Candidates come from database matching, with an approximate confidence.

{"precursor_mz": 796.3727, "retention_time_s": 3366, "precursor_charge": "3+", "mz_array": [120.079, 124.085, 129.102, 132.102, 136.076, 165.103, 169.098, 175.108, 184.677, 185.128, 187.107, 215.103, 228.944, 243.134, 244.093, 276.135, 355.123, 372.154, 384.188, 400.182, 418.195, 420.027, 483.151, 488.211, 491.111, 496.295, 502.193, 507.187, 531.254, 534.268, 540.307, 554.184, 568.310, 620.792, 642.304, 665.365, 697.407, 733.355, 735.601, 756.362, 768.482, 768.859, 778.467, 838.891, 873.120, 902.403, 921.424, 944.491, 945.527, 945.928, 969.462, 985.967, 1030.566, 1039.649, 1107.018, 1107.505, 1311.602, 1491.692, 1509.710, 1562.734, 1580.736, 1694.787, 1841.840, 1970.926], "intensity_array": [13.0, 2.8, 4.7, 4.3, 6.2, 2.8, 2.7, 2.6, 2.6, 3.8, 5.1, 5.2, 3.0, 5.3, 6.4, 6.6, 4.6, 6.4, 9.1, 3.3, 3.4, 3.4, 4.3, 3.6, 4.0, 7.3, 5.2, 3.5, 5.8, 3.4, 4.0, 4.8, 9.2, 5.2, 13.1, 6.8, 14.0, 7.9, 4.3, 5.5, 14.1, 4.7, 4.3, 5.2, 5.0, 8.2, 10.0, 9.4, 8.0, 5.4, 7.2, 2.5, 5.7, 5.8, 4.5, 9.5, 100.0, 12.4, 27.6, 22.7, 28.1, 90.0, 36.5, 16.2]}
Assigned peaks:
175.108 y2+ +VG
418.195 y4+ +QD
483.151 b4+
554.184 b5+ +A
620.792 b11++
1311.602 b12+ +A
1509.710 b14+ +PT
1580.736 b15+ +A
1694.787 b16+ +N
1841.840 b17+ +F
921.424 b17++
1107.018 b20++ +QQD
400.182 y4-H2O+
1491.692 b14-H2O+
1562.734 b15-H2O+
838.891 b16-H2O++
169.098 internal-AP
187.107 internal-DV-CO
215.103 internal-DV
244.093 internal-QD
276.135 internal-FQ
372.154 internal-QQD
384.188 internal-PTAN
531.254 internal-PTANF
120.079 imm. F
Plausible peptides:
1) DDHDAVLRFNGAPTANFQQDVG, 90%
Theoretical neutral mass: 2386.0938 Da
Error: +1.0 ppm
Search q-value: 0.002
Order taken from the database: D1-D4, V6-G11, P13-T14, Q19-D20, V21-G22

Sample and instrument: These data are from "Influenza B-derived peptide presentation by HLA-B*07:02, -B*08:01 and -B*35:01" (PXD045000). Sample organism: Homo sapiens. Experimental condition: strain: C1R.B*07:02; material: B-lymphoblastoid cells; genotype: transfected with HLA-B*07:02; treatment: uninfected; extract: HLA class I peptides immunopurified with W6/32 antibody; fraction: pool 9. The peptides were not produced by a protease digestion step. Data acquired on Q Exactive.